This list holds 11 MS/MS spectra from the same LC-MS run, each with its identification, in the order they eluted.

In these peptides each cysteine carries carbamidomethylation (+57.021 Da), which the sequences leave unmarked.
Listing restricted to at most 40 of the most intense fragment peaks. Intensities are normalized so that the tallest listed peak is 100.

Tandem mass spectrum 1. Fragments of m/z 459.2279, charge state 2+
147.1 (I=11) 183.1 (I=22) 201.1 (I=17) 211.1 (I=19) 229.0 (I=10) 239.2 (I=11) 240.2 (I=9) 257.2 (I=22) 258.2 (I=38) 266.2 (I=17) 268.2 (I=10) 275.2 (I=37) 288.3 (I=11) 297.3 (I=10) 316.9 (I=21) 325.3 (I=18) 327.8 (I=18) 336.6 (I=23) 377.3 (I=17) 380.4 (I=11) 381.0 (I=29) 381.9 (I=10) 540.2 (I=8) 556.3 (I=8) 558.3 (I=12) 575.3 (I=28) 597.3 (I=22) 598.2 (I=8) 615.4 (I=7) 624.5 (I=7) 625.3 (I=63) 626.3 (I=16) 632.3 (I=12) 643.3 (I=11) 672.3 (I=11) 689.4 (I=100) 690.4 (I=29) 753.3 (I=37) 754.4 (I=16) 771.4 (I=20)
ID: EVGGYHQK
Match confidence: 99%
Peaks accounted for: {"y1": 147.1, "a2": 201.1, "b2-H2O": 211.1, "b2": 229.0, "y2-H2O": 257.2, "a3": 258.2, "b3-H2O": 268.2, "y2": 275.2, "y4^2": 288.3, "y5^2": 316.9, "b4-H2O": 325.3, "y4-NH3": 558.3, "y4": 575.3, "b6-H2O": 625.3, "b6-H2O+i": 626.3, "y5": 632.3, "b6": 643.3, "y6-NH3": 672.3, "y6": 689.4, "y6+i": 690.4, "b7 or y7-NH3": 771.4}

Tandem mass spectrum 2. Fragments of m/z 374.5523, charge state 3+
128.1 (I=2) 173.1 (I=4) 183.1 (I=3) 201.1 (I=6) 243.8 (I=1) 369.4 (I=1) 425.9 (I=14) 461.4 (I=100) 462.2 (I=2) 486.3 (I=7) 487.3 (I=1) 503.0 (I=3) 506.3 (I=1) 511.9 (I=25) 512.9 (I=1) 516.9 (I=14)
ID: VTALGGHPTLR
Match confidence: 99%
Peaks accounted for: {"a2": 173.1, "b2-H2O": 183.1, "b2": 201.1, "y8^2": 425.9, "y9^2": 461.4, "y4": 486.3, "y4+i": 487.3, "y10-H2O^2": 503.0, "y10^2": 511.9}

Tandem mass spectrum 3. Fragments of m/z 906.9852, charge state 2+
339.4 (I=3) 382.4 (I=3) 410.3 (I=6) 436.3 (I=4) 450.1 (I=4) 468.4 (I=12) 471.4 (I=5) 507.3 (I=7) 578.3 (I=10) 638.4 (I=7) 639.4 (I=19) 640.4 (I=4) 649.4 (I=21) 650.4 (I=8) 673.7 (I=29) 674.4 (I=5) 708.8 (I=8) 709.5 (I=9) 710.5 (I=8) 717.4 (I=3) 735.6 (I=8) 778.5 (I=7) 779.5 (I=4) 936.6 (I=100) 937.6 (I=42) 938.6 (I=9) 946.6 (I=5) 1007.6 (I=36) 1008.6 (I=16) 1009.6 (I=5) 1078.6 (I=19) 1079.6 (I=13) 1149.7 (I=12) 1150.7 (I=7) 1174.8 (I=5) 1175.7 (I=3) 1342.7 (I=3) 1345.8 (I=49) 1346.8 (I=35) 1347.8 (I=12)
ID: EVPAAPVAAAPEAPAPQAR
Match confidence: 99%
Peaks accounted for: {"b5": 468.4, "y4": 471.4, "y6": 639.4, "y6+i": 640.4, "y14^2": 673.7, "y7": 710.5, "b8-H2O": 717.4, "b8": 735.6, "a9": 778.5, "y9": 936.6, "y9+i": 937.6, "a11": 946.6, "y10": 1007.6, "y10+i": 1008.6, "y11": 1078.6, "y11+i": 1079.6, "y12": 1149.7, "y12+i": 1150.7, "b13": 1174.8, "b13+i": 1175.7, "b15": 1342.7, "y14": 1345.8, "y14+i": 1346.8}

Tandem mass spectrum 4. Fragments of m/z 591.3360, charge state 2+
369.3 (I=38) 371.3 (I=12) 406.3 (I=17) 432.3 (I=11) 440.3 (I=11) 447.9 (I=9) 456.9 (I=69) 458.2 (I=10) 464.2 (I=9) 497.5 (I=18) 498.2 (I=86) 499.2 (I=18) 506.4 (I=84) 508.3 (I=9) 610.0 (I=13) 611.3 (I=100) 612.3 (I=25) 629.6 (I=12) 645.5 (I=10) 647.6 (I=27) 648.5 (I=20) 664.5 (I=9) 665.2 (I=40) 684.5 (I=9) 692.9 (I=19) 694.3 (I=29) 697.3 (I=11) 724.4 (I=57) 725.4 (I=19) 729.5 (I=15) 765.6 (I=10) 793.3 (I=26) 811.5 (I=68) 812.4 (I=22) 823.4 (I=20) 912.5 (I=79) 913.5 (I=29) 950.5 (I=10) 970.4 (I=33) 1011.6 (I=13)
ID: GLVTSLIEHGR
Match confidence: 99%
Peaks accounted for: {"y3": 369.3, "b4": 371.3, "y7^2": 406.3, "b5-H2O": 440.3, "y8^2": 456.9, "b5": 458.2, "y4": 498.2, "y4+i": 499.2, "y9^2": 506.4, "y5": 611.3, "y5+i": 612.3, "b7": 684.5, "y6": 724.4, "y6+i": 725.4, "y7": 811.5, "y7+i": 812.4, "y8": 912.5, "y8+i": 913.5, "b9": 950.5, "y9": 1011.6}

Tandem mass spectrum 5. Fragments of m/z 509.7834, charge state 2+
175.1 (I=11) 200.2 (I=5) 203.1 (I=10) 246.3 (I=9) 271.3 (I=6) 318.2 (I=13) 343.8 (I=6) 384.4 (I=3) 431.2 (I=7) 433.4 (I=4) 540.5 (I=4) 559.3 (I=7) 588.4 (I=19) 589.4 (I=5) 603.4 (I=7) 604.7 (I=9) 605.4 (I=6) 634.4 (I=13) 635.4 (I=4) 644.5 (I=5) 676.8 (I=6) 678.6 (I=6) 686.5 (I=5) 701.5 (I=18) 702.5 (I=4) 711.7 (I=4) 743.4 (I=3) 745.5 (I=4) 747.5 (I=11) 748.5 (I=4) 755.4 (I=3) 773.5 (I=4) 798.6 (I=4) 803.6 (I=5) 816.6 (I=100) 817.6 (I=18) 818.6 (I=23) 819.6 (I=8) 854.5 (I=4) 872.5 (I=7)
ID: AMDLQTIVK
Match confidence: 99%
Peaks accounted for: {"a2": 175.1, "b2": 203.1, "y2": 246.3, "b3": 318.2, "b4": 431.2, "b5": 559.3, "y5": 588.4, "y5+i": 589.4, "y6": 701.5, "y6+i": 702.5, "a7": 745.5, "b7-H2O": 755.4, "b7": 773.5, "y7-H2O": 798.6, "y7": 816.6, "y7+i": 817.6, "b8-H2O": 854.5, "b8": 872.5}

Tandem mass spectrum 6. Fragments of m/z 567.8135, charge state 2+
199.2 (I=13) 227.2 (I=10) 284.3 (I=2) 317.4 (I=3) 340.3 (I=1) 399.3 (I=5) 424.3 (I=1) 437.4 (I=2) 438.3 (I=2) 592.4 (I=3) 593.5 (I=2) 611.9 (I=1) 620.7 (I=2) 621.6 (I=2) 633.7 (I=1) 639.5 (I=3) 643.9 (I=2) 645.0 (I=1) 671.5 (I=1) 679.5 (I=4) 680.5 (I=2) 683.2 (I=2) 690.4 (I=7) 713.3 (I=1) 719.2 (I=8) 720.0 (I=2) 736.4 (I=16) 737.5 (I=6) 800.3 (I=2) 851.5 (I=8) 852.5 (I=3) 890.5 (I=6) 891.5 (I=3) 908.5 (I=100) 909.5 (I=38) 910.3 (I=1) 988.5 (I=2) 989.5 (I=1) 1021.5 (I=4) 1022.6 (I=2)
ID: LLGDGSQFGIK
Match confidence: 99%
Peaks accounted for: {"a2": 199.2, "b2": 227.2, "b3": 284.3, "y3": 317.4, "b4": 399.3, "b5-H2O": 438.3, "y5": 592.4, "y6": 679.5, "y6+i": 680.5, "y7": 736.4, "y7+i": 737.5, "y8": 851.5, "y8+i": 852.5, "y9-H2O": 890.5, "y9": 908.5, "y9+i": 909.5, "b10": 988.5, "b10+i": 989.5, "y10": 1021.5, "y10+i": 1022.6}

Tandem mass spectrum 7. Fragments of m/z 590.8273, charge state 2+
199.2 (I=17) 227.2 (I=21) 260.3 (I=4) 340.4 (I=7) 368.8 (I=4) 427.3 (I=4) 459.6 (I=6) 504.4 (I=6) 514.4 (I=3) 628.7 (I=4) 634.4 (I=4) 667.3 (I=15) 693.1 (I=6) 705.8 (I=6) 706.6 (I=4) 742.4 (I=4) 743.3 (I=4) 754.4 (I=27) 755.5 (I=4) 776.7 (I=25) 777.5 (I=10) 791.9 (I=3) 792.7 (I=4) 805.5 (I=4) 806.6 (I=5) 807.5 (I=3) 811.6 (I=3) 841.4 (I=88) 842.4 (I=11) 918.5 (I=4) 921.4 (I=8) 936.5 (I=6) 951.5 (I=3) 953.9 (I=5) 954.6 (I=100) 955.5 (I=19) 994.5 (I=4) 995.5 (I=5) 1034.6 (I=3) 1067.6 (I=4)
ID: LLISSYEDIK
Match confidence: 99%
Peaks accounted for: {"a2": 199.2, "b2": 227.2, "y2": 260.3, "b3": 340.4, "b4": 427.3, "y4": 504.4, "b5": 514.4, "y5": 667.3, "y6": 754.4, "y6+i": 755.5, "b7": 806.6, "b7+i": 807.5, "y7": 841.4, "y7+i": 842.4, "b8": 921.4, "y8-H2O": 936.5, "y8": 954.6, "y8+i": 955.5, "b9": 1034.6, "y9": 1067.6}

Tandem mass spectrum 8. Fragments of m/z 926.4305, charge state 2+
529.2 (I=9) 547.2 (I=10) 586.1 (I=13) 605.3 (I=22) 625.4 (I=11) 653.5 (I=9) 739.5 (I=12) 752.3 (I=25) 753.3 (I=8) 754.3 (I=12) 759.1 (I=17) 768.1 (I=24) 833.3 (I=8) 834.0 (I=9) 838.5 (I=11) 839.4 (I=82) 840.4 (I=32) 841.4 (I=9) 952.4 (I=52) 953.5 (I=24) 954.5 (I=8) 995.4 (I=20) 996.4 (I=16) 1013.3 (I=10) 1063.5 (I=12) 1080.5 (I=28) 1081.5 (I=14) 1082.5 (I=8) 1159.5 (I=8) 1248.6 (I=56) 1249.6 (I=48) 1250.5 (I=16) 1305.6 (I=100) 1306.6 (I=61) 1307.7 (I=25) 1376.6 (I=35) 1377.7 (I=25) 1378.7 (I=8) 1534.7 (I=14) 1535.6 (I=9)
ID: WMGTAGPAQISFSNCPK
Match confidence: 99%
Peaks accounted for: {"b5-H2O": 529.2, "b5": 547.2, "b6-H2O": 586.1, "y5": 605.3, "y12^2": 653.5, "y14^2": 739.5, "y6": 752.3, "y6+i": 753.3, "b8-H2O": 754.3, "y15-H2O^2": 759.1, "y15^2": 768.1, "y16^2": 833.3, "y7": 839.4, "y7+i": 840.4, "y8": 952.4, "y8+i": 953.5, "b10-H2O": 995.4, "y9-NH3": 1063.5, "y9": 1080.5, "y9+i": 1081.5, "y11": 1248.6, "y11+i": 1249.6, "y12": 1305.6, "y12+i": 1306.6, "y13": 1376.6, "y13+i": 1377.7, "y15": 1534.7, "y15+i": 1535.6}

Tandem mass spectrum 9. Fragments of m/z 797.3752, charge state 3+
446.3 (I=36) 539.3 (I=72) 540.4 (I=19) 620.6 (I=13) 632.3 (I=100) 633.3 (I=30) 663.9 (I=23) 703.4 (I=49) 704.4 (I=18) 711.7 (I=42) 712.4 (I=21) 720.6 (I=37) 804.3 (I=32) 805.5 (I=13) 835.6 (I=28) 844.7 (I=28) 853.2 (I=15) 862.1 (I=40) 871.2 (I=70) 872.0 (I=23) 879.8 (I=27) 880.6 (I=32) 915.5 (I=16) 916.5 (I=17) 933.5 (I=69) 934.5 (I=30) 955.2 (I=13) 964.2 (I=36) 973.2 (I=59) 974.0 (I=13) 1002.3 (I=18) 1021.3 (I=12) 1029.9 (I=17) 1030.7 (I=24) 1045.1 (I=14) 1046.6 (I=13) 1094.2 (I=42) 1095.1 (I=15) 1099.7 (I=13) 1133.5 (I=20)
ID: VHTNFYGTSYSSLETAWNQGK
Match confidence: 90%
Peaks accounted for: {"y4": 446.3, "y5": 632.3, "y5+i": 633.3, "b12-H2O^2": 663.9, "y6": 703.4, "y6+i": 704.4, "y7": 804.3, "y7+i": 805.5, "b15-H2O^2": 835.6, "b15^2": 844.7, "b16^2": 879.8, "y8-H2O": 915.5, "y8-NH3": 916.5, "y8": 933.5, "y8+i": 934.5, "b17^2": 973.2, "b18^2": 1029.9, "y9": 1046.6, "b19^2": 1094.2, "y10": 1133.5}

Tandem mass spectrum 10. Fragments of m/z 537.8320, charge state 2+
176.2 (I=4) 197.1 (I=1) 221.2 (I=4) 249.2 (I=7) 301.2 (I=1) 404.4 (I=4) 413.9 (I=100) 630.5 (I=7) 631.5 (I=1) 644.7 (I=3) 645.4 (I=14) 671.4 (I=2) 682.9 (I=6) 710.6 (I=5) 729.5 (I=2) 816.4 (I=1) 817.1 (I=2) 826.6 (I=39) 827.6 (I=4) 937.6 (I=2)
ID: FTPVLIGISK
Match confidence: 90%
Peaks accounted for: {"a2": 221.2, "b2": 249.2, "y4": 404.4, "y8^2": 413.9, "y6": 630.5, "y6+i": 631.5, "b6": 671.4, "b7-H2O": 710.6, "y7": 729.5, "y8": 826.6, "y8+i": 827.6}

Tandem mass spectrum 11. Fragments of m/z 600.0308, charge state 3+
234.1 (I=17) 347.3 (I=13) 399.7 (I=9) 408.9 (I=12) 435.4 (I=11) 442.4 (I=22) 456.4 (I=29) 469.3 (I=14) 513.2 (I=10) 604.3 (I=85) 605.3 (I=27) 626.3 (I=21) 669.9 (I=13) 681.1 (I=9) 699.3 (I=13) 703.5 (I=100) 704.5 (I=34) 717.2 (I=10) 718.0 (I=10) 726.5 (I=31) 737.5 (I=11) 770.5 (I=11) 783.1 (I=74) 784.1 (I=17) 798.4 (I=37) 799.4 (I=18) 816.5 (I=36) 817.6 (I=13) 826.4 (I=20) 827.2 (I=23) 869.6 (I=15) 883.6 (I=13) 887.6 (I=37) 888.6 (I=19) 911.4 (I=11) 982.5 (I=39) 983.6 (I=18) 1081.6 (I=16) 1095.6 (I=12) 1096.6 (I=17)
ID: LVKEDNVIAIVGSLLSK
Match confidence: 99%
Peaks accounted for: {"y2": 234.1, "y3": 347.3, "b7^2 or y8-H2O^2": 399.7, "y8^2": 408.9, "y9-H2O^2": 435.4, "b8^2": 456.4, "y6": 604.3, "y6+i": 605.3, "b12^2": 626.3, "b13^2": 669.9, "b6": 699.3, "y7": 703.5, "y7+i": 704.5, "b14^2": 726.5, "b15^2": 783.1, "b7": 798.4, "b7+i": 799.4, "y8": 816.5, "y8+i": 817.6, "b16^2": 826.4, "y9": 887.6, "y9+i": 888.6, "b8": 911.4, "b9": 982.5, "b9+i": 983.6, "b10": 1095.6}

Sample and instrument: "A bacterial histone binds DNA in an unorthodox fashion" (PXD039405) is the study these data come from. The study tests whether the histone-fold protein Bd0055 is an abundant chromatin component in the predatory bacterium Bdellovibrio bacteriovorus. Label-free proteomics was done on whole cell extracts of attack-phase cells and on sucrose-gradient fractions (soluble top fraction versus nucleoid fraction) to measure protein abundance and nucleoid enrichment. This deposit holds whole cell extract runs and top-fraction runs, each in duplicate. Whole cell extracts or sucrose-gradient fractions digested with LysC/trypsin (iST PreOmics kit); nano-LC C18 with DMSO/formic acid gradients; data-dependent positive mode on Q Exactive (HCD) or LTQ Orbitrap Velos (CID); MaxQuant label-free quantification. The sample: organism: Bdellovibrio bacteriovorus; material: cells; extract: sucrose gradient top fraction (soluble cytosolic proteins); method: LTQ Orbitrap Velos, CID, 120 min stepped gradient. Proteolysis: trypsin. The fragments were produced by CID. Low-resolution MS/MS; allow 0.5 m/z on fragment masses.